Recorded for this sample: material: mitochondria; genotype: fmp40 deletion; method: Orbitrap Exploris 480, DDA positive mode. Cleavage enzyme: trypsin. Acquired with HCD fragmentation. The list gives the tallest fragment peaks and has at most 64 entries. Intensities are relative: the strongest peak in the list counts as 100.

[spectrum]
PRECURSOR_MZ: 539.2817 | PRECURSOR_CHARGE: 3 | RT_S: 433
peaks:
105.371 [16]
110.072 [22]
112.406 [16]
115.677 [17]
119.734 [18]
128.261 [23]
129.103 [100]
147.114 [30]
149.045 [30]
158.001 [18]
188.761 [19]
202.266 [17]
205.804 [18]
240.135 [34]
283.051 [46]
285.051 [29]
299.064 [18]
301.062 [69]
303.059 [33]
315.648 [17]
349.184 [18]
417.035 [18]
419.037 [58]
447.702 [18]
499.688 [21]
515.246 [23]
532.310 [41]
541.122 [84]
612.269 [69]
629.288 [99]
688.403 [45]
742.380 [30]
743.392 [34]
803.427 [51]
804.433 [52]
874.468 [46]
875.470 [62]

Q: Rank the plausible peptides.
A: KEEQNIADGVEQKK - 99%

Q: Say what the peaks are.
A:
* 147.114 = y1
* 532.310 = y4
* 688.403 = y6
* 803.427 = y7
* 874.468 = y8
* 515.246 = b4
* 629.288 = b5
* 742.380 = b6
* 129.103 = y1-H2O
* 240.135 = b2-H2O
* 612.269 = b5-NH3
* 804.433 = y7 M+1

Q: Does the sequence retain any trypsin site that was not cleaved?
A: Total missed: 2 (after K1 and K13).

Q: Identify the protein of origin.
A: Protein ZEO1 (ZEO1, Q08245), residues 57 to 70.

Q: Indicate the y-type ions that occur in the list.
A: y1, y4, y6, y7 and y8.

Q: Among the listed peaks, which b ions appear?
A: b4, b5 and b6.